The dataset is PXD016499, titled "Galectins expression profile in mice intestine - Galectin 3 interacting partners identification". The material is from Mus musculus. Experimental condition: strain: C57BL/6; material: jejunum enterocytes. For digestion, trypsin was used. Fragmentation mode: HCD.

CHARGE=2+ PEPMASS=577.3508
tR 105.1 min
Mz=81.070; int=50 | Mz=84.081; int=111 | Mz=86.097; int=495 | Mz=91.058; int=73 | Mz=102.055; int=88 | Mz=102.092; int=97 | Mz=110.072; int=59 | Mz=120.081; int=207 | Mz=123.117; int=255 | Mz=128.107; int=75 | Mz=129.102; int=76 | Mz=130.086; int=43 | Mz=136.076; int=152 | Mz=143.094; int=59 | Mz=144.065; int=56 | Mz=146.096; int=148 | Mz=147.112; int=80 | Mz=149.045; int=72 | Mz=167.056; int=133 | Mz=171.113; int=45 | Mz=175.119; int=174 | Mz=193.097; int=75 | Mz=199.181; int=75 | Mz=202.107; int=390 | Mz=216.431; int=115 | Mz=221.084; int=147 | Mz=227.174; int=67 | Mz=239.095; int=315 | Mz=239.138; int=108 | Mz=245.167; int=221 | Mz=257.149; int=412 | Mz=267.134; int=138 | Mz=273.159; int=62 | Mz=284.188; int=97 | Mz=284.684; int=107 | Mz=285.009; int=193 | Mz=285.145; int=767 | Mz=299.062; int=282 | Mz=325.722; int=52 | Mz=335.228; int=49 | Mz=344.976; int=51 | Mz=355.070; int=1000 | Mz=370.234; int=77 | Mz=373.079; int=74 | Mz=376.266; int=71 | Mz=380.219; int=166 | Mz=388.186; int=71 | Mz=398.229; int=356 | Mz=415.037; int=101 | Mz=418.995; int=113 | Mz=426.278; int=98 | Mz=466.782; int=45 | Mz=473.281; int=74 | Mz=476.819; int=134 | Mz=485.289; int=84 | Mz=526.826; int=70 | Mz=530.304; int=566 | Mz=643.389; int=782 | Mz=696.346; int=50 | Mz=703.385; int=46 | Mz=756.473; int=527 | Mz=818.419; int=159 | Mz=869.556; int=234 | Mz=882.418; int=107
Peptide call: [Acetyl]-ELLIIGGVAAR 0.60
Observed mass: 1152.687 Da
Ion assignments: 86.097: immonium L/I, 102.055: immonium E, 144.065: a1+, 171.113: internal IG, 175.119: y1+, 199.181: internal LL-CO, 227.174: internal LL, 257.149: a2+, 267.134: b2-H2O+, 285.145: b2+, 370.234: a3+, 380.219: b3-H2O+, 398.229: b3+, 473.281: y5+, 530.304: y6+, 643.389: y7+, 756.473: y8+, 869.556: y9+